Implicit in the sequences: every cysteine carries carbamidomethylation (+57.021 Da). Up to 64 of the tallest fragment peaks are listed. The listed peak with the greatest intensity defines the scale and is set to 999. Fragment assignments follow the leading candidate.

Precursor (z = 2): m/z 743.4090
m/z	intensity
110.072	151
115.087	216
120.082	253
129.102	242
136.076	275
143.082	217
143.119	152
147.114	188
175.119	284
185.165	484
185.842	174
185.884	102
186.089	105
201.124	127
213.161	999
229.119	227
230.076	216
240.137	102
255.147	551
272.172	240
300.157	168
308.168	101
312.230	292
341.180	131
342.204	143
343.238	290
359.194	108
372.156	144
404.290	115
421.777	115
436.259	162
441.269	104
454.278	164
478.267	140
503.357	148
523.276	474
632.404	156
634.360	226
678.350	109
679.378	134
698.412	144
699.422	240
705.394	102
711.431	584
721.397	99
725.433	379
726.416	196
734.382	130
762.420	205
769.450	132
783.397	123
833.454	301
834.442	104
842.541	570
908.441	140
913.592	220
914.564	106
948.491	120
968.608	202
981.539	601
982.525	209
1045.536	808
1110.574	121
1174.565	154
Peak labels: none made
Likeliest peptide: no peptide assigned
Measured neutral mass: 1484.803 Da

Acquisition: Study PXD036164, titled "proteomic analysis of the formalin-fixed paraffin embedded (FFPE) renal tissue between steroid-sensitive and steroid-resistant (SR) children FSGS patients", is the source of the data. The biological material was derived from Homo sapiens. Experimental condition: material: kidney biopsy, formalin-fixed paraffin-embedded; clinical group: focal segmental glomerulosclerosis (children). The protease here was trypsin. The measurements used Q Exactive HF as the mass spectrometer and HCD for fragmentation.